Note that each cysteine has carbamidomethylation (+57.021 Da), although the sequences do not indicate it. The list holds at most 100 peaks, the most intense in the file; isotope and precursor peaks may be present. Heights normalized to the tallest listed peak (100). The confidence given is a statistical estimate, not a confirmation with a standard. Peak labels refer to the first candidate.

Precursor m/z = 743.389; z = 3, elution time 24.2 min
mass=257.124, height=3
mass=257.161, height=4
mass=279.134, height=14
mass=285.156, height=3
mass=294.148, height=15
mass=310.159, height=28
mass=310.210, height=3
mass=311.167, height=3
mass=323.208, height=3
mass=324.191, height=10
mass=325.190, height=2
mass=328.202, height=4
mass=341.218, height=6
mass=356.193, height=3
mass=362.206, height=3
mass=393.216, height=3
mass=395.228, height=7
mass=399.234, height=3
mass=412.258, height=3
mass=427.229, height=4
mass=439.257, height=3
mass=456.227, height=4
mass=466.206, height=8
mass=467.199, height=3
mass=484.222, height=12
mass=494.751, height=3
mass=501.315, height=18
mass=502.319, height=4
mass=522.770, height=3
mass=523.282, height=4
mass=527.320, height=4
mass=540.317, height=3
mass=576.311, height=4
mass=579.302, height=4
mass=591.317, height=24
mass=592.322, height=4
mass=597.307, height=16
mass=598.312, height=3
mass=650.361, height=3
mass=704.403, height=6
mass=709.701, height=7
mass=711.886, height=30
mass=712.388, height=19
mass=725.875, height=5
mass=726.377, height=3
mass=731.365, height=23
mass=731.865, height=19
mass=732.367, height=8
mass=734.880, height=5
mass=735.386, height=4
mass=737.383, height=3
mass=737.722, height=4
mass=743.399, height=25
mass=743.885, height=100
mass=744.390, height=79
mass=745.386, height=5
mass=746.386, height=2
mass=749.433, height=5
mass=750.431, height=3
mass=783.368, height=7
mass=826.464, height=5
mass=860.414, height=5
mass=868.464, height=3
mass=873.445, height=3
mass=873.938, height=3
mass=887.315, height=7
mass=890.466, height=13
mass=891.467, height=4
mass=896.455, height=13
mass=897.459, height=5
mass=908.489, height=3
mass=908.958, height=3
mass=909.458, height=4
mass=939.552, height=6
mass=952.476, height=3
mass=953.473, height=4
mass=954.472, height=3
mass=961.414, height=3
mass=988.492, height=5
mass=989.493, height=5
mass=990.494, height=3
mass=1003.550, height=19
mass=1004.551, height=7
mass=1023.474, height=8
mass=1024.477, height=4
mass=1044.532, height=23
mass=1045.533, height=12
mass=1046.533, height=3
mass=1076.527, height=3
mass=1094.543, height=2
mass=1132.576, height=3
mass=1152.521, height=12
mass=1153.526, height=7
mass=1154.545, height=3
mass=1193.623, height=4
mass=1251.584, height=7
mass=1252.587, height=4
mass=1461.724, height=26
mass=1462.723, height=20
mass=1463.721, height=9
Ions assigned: 501.315 [y4]; 860.414 [y7 +DED]; 1023.474 [y8 +Y]; 1152.521 [y9 +E]; 1251.584 [y10 +V]; 1461.724 [y12 +PL]; 731.365 [y12²⁺]; 873.445 [y16²⁺]; 908.958 [y17²⁺ +A]; 341.218 [b3 +QVL]; 412.258 [b4 +A]; 540.317 [b6 +AG]; 323.208 [b3-H2O]; 324.191 [b3-NH3]; 395.228 [b4-NH3]; 523.282 [b6-NH3]; 650.361 [b8-H2O]; 749.433 [b9-H2O]; 737.383 [p-H2O³⁺]; 257.124 [AGAG internal]; 285.156 [GAGV internal]; 310.210 [VPL internal]; 325.190 [AGVP internal]; 439.257 [PLVE internal]; 502.319 [y4 M+1]; 731.865 [y12²⁺ M+1]; 732.367 [y12²⁺ M+2]; 737.722 [p-H2O³⁺ M+1]; 750.431 [b9-H2O M+1]; 909.458 [y17²⁺ M+1]; 1024.477 [y8 M+1]; 1153.526 [y9 M+1]; 1252.587 [y10 M+1]; 1462.723 [y12 M+1]; 1463.721 [y12 M+2]
Match: QVLAAGAGVPLVEYDEDPKTR
Probability correct: 0.99
Alternative assignments: n/a
Chemical formula: C98H158N26O33
Intensity explained: 28%
Bond coverage: 10 of 20
From protein: Protein translocase subunit SecA (secA, Q1D1H8)
Protein's organism: Myxococcus xanthus
Stretches of unproven order: Q1-L3, A7-V9, P10-L11, D15-D17, P18-R21

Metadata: Species sampled: Myxococcus xanthus. The sample: material: cells; treatment: biotin 100 µM and cephalexin 35 µg/ml; time: 4 h; medium: 1% CTT liquid medium; extract: streptavidin enrichment of biotinylated proteins, on-bead tryptic digest. Proteins were subjected to digestion with trypsin. Tandem mass spectra were obtained on Orbitrap Exploris 480 by means of HCD fragmentation.